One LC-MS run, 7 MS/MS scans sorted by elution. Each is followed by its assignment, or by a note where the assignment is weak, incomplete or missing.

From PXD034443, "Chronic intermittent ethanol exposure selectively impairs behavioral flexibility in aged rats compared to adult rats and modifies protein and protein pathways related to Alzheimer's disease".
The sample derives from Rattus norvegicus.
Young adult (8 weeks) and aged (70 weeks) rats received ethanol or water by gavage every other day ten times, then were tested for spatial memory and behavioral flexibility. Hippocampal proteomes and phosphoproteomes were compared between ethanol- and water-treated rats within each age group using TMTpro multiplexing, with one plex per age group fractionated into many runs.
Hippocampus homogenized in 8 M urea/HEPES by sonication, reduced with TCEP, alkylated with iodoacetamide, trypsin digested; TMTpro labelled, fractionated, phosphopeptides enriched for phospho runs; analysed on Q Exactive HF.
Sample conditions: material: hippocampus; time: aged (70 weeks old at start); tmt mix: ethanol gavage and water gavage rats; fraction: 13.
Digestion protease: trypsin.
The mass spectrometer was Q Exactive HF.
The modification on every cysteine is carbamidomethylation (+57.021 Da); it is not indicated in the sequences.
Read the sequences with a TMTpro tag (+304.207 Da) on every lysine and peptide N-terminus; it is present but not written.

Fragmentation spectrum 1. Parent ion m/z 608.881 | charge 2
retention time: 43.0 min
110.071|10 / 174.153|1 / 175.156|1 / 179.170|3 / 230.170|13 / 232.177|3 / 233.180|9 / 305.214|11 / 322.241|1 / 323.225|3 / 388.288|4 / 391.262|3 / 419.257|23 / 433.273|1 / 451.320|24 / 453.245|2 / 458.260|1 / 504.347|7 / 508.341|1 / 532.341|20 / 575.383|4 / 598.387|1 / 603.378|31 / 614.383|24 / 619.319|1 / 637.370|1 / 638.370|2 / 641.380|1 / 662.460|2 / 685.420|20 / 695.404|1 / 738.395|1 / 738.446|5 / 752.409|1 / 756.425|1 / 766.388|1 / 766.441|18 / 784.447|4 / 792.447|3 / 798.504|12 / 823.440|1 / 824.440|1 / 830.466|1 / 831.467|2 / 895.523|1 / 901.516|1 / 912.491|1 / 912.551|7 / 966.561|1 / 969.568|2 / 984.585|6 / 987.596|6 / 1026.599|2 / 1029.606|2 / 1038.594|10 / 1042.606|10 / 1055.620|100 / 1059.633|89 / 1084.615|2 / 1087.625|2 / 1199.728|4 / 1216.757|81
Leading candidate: none found

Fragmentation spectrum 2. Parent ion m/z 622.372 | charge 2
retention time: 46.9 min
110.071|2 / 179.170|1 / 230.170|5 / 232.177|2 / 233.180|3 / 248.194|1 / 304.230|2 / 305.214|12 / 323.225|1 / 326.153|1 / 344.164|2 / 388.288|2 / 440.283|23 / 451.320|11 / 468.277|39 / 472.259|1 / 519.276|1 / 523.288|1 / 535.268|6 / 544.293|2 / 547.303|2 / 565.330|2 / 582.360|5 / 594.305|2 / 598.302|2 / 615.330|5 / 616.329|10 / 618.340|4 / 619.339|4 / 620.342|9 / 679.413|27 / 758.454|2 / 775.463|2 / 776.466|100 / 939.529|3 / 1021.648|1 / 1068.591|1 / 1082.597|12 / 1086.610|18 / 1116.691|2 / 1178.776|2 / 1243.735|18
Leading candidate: no reliable match

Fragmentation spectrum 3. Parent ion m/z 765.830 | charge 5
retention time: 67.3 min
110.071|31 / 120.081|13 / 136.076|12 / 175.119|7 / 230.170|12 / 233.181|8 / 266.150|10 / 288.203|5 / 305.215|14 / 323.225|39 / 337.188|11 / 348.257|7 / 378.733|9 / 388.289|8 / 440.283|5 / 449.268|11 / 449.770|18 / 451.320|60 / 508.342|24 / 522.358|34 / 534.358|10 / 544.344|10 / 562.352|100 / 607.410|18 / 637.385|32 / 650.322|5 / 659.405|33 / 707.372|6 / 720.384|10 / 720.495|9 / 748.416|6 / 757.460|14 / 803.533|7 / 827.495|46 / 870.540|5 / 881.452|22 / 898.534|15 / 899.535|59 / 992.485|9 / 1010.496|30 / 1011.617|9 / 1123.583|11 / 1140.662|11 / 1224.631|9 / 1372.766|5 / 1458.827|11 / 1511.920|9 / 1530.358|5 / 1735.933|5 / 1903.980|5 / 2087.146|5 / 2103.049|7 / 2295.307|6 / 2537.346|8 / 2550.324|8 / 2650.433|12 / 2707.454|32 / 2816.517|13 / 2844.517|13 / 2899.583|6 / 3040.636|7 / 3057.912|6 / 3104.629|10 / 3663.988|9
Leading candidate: no peptide assigned

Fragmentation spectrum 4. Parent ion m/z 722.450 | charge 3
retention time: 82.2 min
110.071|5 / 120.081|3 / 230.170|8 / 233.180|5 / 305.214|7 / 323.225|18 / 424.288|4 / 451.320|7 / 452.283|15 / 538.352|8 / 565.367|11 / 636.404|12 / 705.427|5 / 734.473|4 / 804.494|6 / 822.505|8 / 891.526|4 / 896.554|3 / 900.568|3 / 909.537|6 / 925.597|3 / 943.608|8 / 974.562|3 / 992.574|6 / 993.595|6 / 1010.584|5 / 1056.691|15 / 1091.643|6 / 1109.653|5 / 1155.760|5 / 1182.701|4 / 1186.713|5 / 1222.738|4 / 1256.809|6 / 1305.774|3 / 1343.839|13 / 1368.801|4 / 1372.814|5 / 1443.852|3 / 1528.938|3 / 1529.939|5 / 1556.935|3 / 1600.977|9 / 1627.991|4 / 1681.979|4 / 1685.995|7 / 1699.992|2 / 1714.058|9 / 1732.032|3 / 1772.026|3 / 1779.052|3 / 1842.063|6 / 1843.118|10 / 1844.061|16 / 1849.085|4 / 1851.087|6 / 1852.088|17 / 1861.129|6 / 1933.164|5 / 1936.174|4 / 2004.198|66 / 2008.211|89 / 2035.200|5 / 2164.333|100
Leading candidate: no peptide assigned

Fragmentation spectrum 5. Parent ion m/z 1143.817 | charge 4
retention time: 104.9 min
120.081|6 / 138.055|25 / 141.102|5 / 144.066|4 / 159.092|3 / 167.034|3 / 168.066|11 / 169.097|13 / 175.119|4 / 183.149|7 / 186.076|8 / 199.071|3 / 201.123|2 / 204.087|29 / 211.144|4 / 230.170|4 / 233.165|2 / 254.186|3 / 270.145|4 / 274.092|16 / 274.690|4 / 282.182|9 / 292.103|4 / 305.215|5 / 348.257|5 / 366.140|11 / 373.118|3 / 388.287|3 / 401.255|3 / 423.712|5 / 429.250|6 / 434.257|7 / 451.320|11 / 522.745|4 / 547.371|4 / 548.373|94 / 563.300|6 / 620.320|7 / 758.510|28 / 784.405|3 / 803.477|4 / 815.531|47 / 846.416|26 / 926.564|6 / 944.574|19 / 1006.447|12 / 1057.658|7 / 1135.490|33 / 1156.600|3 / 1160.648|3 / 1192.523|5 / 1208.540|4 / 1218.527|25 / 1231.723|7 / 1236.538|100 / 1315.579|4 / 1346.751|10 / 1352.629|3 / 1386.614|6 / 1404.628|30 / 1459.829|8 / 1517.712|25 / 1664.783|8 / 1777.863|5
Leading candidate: EEGPECETPAIFISMDDDSGLAETTLLDSSLEGPLPK (99%)
Modifications: only the fixed ones
Share of listed intensity explained: 78%
From protein: Symplekin scaffold protein (Sympk, A0A0G2K1E5)
Fragment annotation: 1236.538 [b(8)], 548.373 [y(2)], 815.531 [y(5)], 1135.490 [b(7)], 1404.628 [b(10)], 758.510 [y(4)], 846.416 [b(5)], 1218.527 [b(8)-18], 1517.712 [b(11)], 944.574 [y(6)], 169.097 [internal PA], 1006.447 [b(6)], 451.320 [y(1)], 1346.751 [y(10)], 282.182 [internal PAI], 1664.783 [b(12)], 1459.829 [y(11)], 183.149 [internal PL-28], 434.257 [b(1)], 620.320 [b(3)], 1231.723 [y(9)], 1057.658 [y(7)], 1386.614 [b(10)-18], 120.081 [imm. F], 429.250 [internal PAIF], 926.564 [y(6)-18], 563.300 [b(2)], 305.215 [intact tag], 141.102 [internal PA-28], 1777.863 [b(13)], 274.690 [y(2)^2+], 1315.579 [b(9)-18], 270.145 [internal TPA], 1208.540 [a(8)], 211.144 [internal PL], 201.123 [internal IS]

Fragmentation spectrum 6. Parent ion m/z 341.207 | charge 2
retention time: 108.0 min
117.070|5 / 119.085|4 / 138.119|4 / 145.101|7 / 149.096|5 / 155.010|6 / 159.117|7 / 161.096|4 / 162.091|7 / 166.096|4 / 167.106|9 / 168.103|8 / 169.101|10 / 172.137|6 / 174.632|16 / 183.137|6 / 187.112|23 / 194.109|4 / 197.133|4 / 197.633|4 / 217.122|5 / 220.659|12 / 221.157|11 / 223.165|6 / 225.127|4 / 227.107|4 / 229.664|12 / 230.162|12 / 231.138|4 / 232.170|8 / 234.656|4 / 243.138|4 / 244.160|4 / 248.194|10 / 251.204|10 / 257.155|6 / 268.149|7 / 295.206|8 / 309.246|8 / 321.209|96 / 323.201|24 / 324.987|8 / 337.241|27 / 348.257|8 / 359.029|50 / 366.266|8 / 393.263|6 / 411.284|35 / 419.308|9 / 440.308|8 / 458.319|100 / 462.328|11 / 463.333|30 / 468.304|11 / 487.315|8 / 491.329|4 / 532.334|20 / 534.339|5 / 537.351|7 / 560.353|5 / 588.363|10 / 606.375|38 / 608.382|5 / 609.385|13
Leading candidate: no confident match

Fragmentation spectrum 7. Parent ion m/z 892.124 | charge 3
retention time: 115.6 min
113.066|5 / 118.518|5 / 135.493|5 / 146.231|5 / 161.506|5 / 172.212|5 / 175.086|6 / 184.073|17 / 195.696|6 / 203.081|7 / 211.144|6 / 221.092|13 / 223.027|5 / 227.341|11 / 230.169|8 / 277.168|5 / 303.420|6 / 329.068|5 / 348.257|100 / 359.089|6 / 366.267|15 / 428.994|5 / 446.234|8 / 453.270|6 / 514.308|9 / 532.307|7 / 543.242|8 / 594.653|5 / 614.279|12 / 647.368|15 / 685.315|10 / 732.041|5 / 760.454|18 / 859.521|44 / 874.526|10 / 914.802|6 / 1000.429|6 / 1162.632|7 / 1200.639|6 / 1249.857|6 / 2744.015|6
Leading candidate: unknown